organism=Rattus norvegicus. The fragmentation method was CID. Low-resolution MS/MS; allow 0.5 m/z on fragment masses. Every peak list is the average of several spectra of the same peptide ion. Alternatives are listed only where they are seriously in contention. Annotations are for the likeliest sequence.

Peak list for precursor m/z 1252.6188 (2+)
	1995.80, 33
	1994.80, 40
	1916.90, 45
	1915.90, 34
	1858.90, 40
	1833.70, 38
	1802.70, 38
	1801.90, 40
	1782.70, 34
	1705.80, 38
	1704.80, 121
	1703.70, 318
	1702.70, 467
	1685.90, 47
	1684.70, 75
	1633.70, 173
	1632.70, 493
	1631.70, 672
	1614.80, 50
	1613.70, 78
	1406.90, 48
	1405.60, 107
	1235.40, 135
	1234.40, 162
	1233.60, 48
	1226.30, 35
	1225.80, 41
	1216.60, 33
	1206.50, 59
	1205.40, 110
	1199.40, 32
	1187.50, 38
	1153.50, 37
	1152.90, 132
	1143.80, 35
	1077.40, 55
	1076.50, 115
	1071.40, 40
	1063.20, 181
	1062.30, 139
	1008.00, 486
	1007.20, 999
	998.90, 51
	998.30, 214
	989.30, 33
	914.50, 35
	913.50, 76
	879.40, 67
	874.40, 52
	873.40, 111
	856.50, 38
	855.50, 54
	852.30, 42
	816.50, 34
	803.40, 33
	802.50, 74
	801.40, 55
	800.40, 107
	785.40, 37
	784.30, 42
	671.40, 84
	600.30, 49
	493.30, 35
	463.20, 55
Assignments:
463.20	y5
600.30	y6 +H
671.40	y7 +A
800.40	y8 +E
913.50	y9 +I
1076.50	y10 +Y
1205.40	y11 +E
1405.60	y13 +SL
1631.70	y15 +PE
816.50	y15^2
1702.70	y16 +A
1801.90	y17 +V
1858.90	y18 +G
1915.90	y19 +G
1007.20	y20^2 +P
1152.90	y22^2 +YQ
802.50	b8
873.40	b9 +A
1833.70	b17
1187.50	y11-18
1613.70	y15-18
1684.70	y16-18
1994.80	y20-18
1062.30	y21-18^2
784.30	b8-18
855.50	b9-18
801.40	y8 isotope
803.40	b8 isotope
874.40	b9 isotope
914.50	y9 isotope
1077.40	y10 isotope
1206.50	y11 isotope
1632.70	y15 isotope
1703.70	y16 isotope
1916.90	y19 isotope
1995.80	y20-18 isotope
Peptide call: SLYQPGGVAPESLEYIEAHGTGTK
Probability: 99%
Runners-up: none
Intensity explained: 68%
From protein: Fatty acid synthase (Fasn, P12785)
Order taken from the database: S1-L2, Y3-Q4, P10-E11, S12-L13, G20-K24